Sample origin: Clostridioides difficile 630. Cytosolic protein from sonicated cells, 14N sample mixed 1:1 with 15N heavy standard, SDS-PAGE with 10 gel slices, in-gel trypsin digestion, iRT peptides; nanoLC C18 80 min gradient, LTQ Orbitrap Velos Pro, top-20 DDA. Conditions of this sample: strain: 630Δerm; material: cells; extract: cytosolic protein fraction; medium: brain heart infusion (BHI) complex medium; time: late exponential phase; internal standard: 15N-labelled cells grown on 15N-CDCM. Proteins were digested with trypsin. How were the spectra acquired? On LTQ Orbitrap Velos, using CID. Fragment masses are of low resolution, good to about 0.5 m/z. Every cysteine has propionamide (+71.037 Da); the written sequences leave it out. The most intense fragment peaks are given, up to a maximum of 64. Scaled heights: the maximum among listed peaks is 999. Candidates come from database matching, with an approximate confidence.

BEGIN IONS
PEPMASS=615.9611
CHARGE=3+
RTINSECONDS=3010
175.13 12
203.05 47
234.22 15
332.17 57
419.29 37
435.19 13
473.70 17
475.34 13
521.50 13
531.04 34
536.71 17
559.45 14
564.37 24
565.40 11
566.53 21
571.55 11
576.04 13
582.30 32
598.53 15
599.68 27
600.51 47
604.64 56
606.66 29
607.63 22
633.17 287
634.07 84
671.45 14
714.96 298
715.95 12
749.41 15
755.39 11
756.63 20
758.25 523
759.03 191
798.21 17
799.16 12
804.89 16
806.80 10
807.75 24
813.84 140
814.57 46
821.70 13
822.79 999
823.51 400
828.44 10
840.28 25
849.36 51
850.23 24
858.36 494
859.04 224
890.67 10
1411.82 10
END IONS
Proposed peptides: {"MAESYGFDISKPATNSK": "confident, 99%"}
Molecular formula: C80H124N20O28S
Explained intensity: 60%
Backbone bonds with an ion: 7 of 16
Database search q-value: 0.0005
Measured neutral mass: 1844.861 Da
Peaks accounted for: 203.05: b2, 332.17: b3, 419.29: b4, 531.04: y10++, 564.37: b5-H2O, 565.40: b5-H2O isotope, 582.30: b5, 604.64: y11++, 633.17: y12++, 758.25: y14++, 813.84: y15-H2O++ or y15-NH3++, 822.79: y15++, 858.36: y16++